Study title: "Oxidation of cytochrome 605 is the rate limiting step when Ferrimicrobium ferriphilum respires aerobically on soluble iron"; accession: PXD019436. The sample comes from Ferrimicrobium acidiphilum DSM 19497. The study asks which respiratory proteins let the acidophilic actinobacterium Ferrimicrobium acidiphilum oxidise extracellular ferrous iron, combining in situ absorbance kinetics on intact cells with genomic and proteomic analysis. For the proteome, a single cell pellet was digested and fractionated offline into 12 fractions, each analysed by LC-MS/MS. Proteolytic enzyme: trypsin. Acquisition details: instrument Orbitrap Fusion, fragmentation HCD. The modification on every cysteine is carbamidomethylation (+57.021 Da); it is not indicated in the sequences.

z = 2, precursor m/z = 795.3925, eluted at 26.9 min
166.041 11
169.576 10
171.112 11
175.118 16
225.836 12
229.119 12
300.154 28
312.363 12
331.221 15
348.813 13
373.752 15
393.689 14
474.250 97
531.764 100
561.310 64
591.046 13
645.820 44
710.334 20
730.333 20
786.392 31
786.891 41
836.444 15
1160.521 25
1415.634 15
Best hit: VAELDDSLADTERR
P(correct): 99%
Theoretical neutral mass: 1588.7693 Da; Error: +0.7 ppm; Explained intensity: 80%; Backbone bonds with an ion: 8 of 13; Taxon: Ferrimicrobium acidiphilum; Precursor neutral mass: 1588.770 Da
Peak annotations: y1 at 175.118; y2 at 331.221; y4 at 561.310; y8^2 at 474.250; y9^2 at 531.764; y11^2 at 645.820; y12^2 at 710.334; b2 at 171.112; b3 at 300.154; b7 at 730.333; y10-17 at 1160.521; prec-18^2 at 786.392; prec-17^2 at 786.891; int. LD at 229.119